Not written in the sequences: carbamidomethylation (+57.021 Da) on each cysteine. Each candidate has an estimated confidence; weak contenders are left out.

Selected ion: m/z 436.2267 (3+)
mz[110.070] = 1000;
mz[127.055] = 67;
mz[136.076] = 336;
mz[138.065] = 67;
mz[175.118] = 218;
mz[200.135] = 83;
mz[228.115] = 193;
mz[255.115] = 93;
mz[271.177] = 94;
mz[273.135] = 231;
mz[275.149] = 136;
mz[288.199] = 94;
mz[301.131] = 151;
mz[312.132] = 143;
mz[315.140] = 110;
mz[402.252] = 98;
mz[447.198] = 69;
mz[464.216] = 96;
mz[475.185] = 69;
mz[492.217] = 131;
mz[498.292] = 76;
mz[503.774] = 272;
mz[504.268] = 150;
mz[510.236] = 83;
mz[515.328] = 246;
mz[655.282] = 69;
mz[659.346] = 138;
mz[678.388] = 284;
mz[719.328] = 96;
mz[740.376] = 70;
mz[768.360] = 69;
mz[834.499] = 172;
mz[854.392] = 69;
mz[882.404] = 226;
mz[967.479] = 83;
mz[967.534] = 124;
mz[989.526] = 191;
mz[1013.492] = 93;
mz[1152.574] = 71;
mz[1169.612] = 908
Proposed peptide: HYGDRYINLR
ID confidence: 99%
Modified residues: none | Chemical formula: C58H87N19O16 | Calculated monoisotopic mass: 1305.6578 Da | Intensity explained: 67% | Species: Oryctolagus cuniculus | Residues whose order the peaks leave open: G3-D4
Peak labels: 110.070 immonium H | 136.076 immonium Y | 175.118 y1+ | 271.177 y2-NH3+ | 273.135 a2+ | 288.199 y2+ | 301.131 b2+ | 315.140 b5++ | 402.252 y3+ | 492.217 internal-YGDR | 503.774 y8++ | 510.236 b8++ | 515.328 y4+ | 678.388 y5+ | 834.499 y6+ | 989.526 y8-NH3+ | 1152.574 y9-NH3+ | 1169.612 y9+

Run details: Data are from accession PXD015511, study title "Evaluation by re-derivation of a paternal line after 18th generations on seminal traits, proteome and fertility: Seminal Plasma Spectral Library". Derived from Oryctolagus cuniculus. Enzymatic digestion was performed using trypsin. Note that the instrument was TripleTOF 5600.